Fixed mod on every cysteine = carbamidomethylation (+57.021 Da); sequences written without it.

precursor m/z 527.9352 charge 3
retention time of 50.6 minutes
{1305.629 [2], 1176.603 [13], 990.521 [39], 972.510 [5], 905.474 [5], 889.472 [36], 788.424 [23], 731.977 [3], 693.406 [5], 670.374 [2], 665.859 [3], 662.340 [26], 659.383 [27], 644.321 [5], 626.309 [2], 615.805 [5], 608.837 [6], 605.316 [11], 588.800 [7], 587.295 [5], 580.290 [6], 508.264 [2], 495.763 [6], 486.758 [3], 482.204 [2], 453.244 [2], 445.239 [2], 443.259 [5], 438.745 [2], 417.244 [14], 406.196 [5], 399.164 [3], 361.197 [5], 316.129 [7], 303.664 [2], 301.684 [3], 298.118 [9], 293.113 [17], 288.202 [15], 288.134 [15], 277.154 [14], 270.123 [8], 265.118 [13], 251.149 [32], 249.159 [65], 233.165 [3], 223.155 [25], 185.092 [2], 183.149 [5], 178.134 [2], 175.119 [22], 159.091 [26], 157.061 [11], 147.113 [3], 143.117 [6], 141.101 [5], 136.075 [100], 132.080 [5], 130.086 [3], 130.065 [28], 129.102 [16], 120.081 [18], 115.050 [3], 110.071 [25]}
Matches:
- LYEWTTEK(+114.04)ELR: 99%
Modified residues: a diglycine remnant of ubiquitin on K8
Mass error: +0.2 ppm
Intensity explained: 63%
Bond coverage: 9 of 10
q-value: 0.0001
Protein: DNA damage-binding protein 1 (Ddb1, Q3U1J4)
Observed mass: 1580.784 Da
Order taken from the database: L1-Y2
Fragment ions:
m/z 136.075: imm(Y)
m/z 159.091: imm(W)
m/z 175.119: y1
m/z 249.159: a2
m/z 265.118: YE-CO internal
m/z 270.123: WT-H2O internal
m/z 277.154: b2
m/z 288.134: WT internal
m/z 288.202: y2
m/z 293.113: YE internal
m/z 298.118: EW-H2O internal
m/z 316.129: EW internal
m/z 406.196: b3
m/z 417.244: y3
m/z 445.239: y6++
m/z 486.758: y7-H2O++
m/z 495.763: y7++
m/z 580.290: y8-NH3++
m/z 588.800: y8++
m/z 644.321: y9-H2O++
m/z 659.383: y4
m/z 788.424: y5
m/z 889.472: y6
m/z 972.510: y7-H2O
m/z 990.521: y7
m/z 1176.603: y8
m/z 1305.629: y9

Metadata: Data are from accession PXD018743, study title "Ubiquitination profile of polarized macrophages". Sample from Mus musculus. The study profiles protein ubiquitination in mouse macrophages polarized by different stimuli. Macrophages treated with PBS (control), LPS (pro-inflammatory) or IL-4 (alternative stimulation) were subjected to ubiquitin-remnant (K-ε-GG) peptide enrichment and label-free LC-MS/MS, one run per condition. The protease used was trypsin. Fragmentation: HCD; instrument: Q Exactive.